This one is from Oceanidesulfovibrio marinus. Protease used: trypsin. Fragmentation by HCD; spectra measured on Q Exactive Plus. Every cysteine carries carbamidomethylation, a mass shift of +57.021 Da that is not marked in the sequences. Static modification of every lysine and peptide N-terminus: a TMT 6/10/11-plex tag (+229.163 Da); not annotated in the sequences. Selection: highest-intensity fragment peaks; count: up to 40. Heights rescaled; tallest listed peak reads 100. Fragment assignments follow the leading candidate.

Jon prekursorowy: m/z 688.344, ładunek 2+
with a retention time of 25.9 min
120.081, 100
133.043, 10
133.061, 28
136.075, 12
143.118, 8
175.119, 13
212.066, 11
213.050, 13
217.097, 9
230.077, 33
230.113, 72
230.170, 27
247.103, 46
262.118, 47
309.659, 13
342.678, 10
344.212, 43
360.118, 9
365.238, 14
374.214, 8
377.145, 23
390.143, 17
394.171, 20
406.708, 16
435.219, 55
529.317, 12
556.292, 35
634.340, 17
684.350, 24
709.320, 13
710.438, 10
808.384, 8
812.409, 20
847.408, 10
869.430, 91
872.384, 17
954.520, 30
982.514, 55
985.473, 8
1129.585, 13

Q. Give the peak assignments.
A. 133.061 is y_1, 247.103 is y_2, 394.171 is y_3, 344.212 is b_1, 556.292 is b_3, 684.350 is b_4, 812.409 is b_5, 869.430 is b_6, 982.514 is b_7, 1129.585 is b_8, 230.077 is y_2-NH3, 377.145 is y_3-NH3, 954.520 is a_7, 262.118 is FN internal, 120.081 is F immonium, 230.170 is intact tag

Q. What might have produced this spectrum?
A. NPDQQGIFNN [secure, 99%]

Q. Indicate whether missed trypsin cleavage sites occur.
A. No.

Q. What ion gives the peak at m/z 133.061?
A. The m/z 133.061 peak is y_1, meaning the last residue (N), charge 1+.

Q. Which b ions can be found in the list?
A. b1, b3, b4, b5, b6, b7 and b8.

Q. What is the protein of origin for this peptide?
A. Superoxide dismutase (E8L03_16435, A0ABX6NL54), residues 104 to 113 (not unique: other genes encoding it, 1).